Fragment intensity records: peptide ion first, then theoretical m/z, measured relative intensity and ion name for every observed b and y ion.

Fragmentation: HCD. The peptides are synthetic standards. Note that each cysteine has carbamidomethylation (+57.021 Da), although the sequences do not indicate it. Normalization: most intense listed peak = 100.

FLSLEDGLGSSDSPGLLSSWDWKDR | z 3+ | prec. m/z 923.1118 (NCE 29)
• 175.119=23 "y1"
• 261.160=61 "b2"
• 290.146=15 "y2"
• 348.192=42 "b3"
• 418.241=7 "y3"
• 540.249=7 "y8^2"
• 596.791=11 "y9^2"
• 604.320=43 "y4"
• 705.345=16 "b6"
• 719.347=20 "y5"
• 730.370=47 "y12^2"
• 773.886=32 "y13^2"
• 831.400=19 "y14^2"
• 874.916=22 "y15^2"
• 905.426=30 "y6"
• 918.432=32 "y16^2"
• 946.942=100 "y17^2"
• 992.458=26 "y7"
• 1003.484=26 "y18^2"
• 1031.995=45 "y19^2"
• 1079.490=51 "y8"
• 1089.509=62 "y20^2"
• 1154.030=49 "y21^2"
• 1192.575=31 "y9"
• 1210.572=20 "y22^2"
• 1254.088=53 "y23^2"
• 1459.733=36 "y12"
• 1546.765=17 "y13"

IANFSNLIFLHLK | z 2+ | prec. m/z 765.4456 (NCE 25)
• 185.128=38 "b2"
• 260.197=36 "y2"
• 299.171=46 "b3"
• 397.256=49 "y3"
• 446.240=29 "b4"
• 657.408=50 "y5"
• 673.385=100 "y11^2"
• 708.904=51 "y12^2"
• 770.492=64 "y6"
• 883.576=26 "y7"
• 997.619=37 "y8"
• 1084.651=95 "y9"
• 1345.763=23 "y11"

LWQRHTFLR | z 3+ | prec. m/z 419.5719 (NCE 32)
• 175.119=23 "y1"
• 268.663=1 "y4^2"
• 288.203=6 "y2"
• 300.171=1 "b2"
• 337.193=3 "y5^2"
• 361.198=1 "b5^2"
• 411.722=1 "b6^2"
• 415.243=6 "y6^2"
• 435.271=11 "y3"
• 479.272=56 "y7^2"
• 485.256=2 "b7^2"
• 536.319=16 "y4"
• 541.798=1 "b8^2"
• 572.312=100 "y8^2"
• 584.330=2 "b4"
• 673.378=13 "y5"
• 721.389=1 "b5"
• 969.505=3 "b7"

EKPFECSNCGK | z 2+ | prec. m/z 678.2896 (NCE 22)
• 258.145=8 "b2"
• 549.721=70 "y9^2"
• 565.240=2 "y5"
• 613.768=10 "y10^2"
• 631.309=4 "b5"
• 725.271=10 "y6"
• 854.313=6 "y7"
• 1001.382=3 "y8"
• 1098.434=100 "y9"
• 1209.466=2 "b10"

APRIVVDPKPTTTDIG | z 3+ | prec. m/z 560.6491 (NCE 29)
• 169.097=1 "b2"
• 189.123=9 "y2"
• 269.179=1 "b5^2"
• 304.150=1 "y3"
• 318.713=1 "b6^2"
• 325.198=1 "b3"
• 376.227=6 "b7^2"
• 424.753=1 "b8^2"
• 438.282=1 "b4"
• 465.251=1 "y9^2"
• 488.801=1 "b9^2"
• 537.351=7 "b5"
• 587.851=2 "b11^2"
• 636.419=6 "b6"
• 638.375=3 "b12^2"
• 688.898=3 "b13^2"
• 746.412=100 "b14^2"
• 751.446=62 "b7"
• 848.499=1 "b8"
• 929.494=1 "y9"
• 976.594=7 "b9"

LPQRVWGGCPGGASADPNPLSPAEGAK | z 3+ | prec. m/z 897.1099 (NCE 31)
• 147.113=10 "y1"
• 211.144=7 "b2"
• 218.150=4 "y2"
• 275.171=19 "y3"
• 404.214=7 "y4"
• 435.240=18 "y9^2"
• 475.251=4 "y5"
• 492.261=5 "y10^2"
• 495.304=6 "b4"
• 527.766=5 "b9^2"
• 540.788=20 "y11^2"
• 572.304=88 "y6"
• 594.372=10 "b5"
• 598.301=8 "y12^2"
• 604.803=5 "b11^2"
• 633.314=11 "b12^2"
• 633.820=8 "y13^2"
• 659.336=54 "y7"
• 668.833=11 "b13^2"
• 677.336=4 "y14^2"
• 712.349=8 "b14^2"
• 712.854=4 "y15^2"
• 741.365=4 "y16^2"
• 747.867=4 "b15^2"
• 772.420=9 "y8"
• 780.452=23 "b6"
• 805.381=20 "b16^2"
• 818.402=12 "y18^2"
• 837.473=5 "b7"
• 869.473=100 "y9"
• 894.494=9 "b8"
• 910.928=5 "b18^2"
• 983.516=14 "y10"
• 1054.525=53 "b9"
• 1080.568=84 "y11"
• 1195.595=17 "y12"
• 1208.599=8 "b11"
• 1265.621=8 "b12"
• 1266.632=14 "y13"
• 1336.658=10 "b13"
• 1353.664=10 "y14"
• 1423.690=5 "b14"
• 1494.727=6 "b15"
• 1609.754=32 "b16"